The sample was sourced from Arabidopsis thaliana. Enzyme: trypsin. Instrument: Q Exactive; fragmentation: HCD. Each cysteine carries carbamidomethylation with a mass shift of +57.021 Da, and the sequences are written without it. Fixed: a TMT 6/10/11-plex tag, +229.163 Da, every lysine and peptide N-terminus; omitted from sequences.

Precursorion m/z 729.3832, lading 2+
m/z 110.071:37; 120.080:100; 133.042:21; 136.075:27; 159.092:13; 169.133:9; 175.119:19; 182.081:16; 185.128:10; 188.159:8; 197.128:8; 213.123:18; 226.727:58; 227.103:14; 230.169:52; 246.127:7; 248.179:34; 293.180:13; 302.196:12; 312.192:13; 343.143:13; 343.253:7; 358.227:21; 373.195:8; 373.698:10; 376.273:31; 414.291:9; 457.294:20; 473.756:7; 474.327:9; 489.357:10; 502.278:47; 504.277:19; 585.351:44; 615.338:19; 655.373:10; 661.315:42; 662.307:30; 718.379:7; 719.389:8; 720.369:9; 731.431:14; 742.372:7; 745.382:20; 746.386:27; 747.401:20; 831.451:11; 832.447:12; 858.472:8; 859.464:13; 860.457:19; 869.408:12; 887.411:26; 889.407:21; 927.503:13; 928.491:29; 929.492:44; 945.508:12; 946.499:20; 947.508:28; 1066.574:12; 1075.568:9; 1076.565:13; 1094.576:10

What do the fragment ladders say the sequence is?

Precursor: m/z 729.3832; charge: 2+; neutral mass: 1456.752 Da.

Reading from the N-terminal end, the b series starts at a proton (1.007):
b1 358.227: +357.220 = Q with the terminal +229.16
b2 457.294: +99.067 = V
b3 585.351: +128.057 = Q
b4 745.382: +160.031 = C(+57.02)
b5 858.472: +113.090 = L/I
b6 945.508: +87.036 = S
Taking water and the last b ion from MH+ leaves 494.24 = a gap of unknown composition

What the steps support is QVQCLS[494.24 Da]; they leave the rest open. Read L as L or I.

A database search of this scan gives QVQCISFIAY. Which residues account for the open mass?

494.24 = FIAY (calculated 494.253)
The whole peptide comes to 1456.759 Da, against 1456.752 measured.

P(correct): 99%
Marked peaks: 120.080 Imm-F; 230.169 whole tag; 585.351 b3; 136.075 Imm-Y; 358.227 b1; 133.042 Imm-C(cam); 745.382 b4; 457.294 b2; 182.081 y1; 927.503 b6-H2O; 945.508 b6; 720.369 parent-H2O++; 858.472 b5